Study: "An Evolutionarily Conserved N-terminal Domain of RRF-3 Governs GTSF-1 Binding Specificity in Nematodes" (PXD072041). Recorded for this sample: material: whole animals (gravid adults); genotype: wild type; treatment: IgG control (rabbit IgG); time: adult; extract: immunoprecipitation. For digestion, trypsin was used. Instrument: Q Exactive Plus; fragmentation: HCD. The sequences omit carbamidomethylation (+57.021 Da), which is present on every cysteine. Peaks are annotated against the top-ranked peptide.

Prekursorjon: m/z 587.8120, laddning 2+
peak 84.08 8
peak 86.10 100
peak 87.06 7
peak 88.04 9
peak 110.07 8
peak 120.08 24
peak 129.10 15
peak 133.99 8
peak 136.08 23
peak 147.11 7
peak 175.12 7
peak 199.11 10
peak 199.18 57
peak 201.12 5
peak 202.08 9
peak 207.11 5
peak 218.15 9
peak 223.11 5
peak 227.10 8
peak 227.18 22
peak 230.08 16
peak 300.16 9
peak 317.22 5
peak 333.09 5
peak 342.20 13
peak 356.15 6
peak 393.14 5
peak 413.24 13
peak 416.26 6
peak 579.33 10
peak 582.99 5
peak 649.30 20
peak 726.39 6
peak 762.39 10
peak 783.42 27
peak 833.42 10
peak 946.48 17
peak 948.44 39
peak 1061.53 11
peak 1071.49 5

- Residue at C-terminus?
  Alanine (A).

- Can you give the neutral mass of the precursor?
  1173.609 Da. Working: subtract the proton mass 1.00728 from the m/z, then multiply by 2.

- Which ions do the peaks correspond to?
  218.15 y2+
317.22 y3+
649.30 y6+
762.39 y7+
833.42 y8+
948.44 y9+
1061.53 y10+
227.18 b2+
342.20 b3+
413.24 b4+
201.12 y2-NH3+
199.18 a2+
300.16 LDA internal
333.09 GCD internal
84.08 imm. K-NH3
86.10 imm. L/I
88.04 imm. D

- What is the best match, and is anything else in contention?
  ILDAIGCDVKA, near certain
Likely also present: NDYGFYIQR, charge 2, m/z 588.28; its peaks: y1+ 175.12, b2+ 230.08, b3+ 393.14, y3+ 416.26, y4+ 579.33, y5+ 726.39, y6+ 783.42, y7+ 946.48